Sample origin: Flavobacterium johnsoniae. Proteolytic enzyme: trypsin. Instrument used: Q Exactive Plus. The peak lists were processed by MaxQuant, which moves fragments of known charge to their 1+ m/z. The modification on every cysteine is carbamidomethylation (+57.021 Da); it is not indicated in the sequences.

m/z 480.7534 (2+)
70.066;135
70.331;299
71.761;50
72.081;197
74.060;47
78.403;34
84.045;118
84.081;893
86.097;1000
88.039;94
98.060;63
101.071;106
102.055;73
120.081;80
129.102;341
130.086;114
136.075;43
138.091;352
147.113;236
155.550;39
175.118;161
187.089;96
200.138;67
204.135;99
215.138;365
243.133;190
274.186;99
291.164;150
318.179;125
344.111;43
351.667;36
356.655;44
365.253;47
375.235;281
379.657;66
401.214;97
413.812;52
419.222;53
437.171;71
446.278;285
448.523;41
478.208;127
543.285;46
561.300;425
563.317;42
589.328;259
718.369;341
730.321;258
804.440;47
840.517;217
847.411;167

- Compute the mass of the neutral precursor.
  The m/z less the proton mass (1.00728), all multiplied by 2, is 959.492 Da.

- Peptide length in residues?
  9 residues.

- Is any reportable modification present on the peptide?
  No.

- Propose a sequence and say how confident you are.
  LEEGIQSGK (confidence 0.99)

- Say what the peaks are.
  {"84.045": "immonium E-H2O", "84.081": "immonium K-NH3", "86.097": "immonium L/I", "101.071": "immonium Q", "102.055": "immonium E", "129.102": "y(1)-H2O", "130.086": "y(1)-NH3", "147.113": "y(1)", "204.135": "y(2)", "215.138": "a(2)", "243.133": "b(2)", "291.164": "y(3)", "401.214": "y(4)-H2O", "419.222": "y(4)", "589.328": "y(6)", "718.369": "y(7)", "847.411": "y(8)"}

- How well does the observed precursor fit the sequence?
  Against the calculated m/z of 480.7535, the error is -0.1 ppm.

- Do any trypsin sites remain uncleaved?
  No.

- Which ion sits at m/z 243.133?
  The ion observed at m/z 243.133 is b(2). It represents the first 2 residues (LE), charge 1+.